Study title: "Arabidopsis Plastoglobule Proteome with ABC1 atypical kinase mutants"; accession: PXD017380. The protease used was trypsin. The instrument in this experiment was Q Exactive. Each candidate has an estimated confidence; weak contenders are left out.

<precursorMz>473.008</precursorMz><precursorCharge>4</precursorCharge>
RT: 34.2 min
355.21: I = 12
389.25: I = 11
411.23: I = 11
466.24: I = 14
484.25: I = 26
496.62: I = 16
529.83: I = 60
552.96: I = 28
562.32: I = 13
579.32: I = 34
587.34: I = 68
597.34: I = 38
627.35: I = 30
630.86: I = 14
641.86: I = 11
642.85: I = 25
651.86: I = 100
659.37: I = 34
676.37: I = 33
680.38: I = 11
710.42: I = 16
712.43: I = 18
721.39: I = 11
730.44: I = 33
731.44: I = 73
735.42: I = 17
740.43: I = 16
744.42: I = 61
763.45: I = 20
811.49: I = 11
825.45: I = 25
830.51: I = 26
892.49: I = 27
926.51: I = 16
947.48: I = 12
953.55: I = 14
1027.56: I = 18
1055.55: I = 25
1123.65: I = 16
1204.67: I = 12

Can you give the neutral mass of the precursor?
1888.003 Da, the result of (m/z minus 1.00728) times 4.

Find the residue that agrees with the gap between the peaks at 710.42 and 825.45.
For a gap of 115.03, the match is aspartate (D), with residue mass 115.03.

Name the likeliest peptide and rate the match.
  TNWGIGHGIKDILEAHK (very high, 99%)

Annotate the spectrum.
y3 355.21, y4-18 466.24, y4 484.25, y14^3+ 496.62, y10^2+ 562.32, y5 597.34, y11^2+ 630.86, y12^2+ 659.37, y6 710.42, y14-18^2+ 735.42, y14^2+ 744.42, y7 825.45, y8 953.55, y10 1123.65
Another precursor seems to contribute: LEDLRIPPAYTK/3 at m/z 472.60, with y3 411.23, y5 579.32, b5 627.35, y6 676.37, b6 740.43